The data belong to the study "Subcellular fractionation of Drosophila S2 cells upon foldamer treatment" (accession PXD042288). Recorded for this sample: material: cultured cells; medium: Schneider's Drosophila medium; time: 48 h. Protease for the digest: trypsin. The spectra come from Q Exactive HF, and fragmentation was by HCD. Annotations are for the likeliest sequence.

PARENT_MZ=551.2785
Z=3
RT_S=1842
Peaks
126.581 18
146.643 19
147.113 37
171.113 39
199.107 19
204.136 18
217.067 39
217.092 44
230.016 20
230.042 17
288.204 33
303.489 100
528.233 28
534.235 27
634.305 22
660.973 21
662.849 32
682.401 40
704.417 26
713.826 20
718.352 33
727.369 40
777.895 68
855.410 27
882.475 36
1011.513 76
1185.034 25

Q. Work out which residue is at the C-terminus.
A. K (lysine).

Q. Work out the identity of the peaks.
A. {"y1 +K": 147.113, "y5": 682.401, "y7 +AE": 882.475, "y8 +E": 1011.513, "y11++ +EAI": 662.849, "y12++ +E": 727.369, "y13++ +T": 777.895, "b2 +PT": 199.107, "b5 +EEA": 528.233, "y12-H2O++": 718.352, "a2": 171.113}

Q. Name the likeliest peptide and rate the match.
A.
  PTEEAIEAEHRLEK | 0.90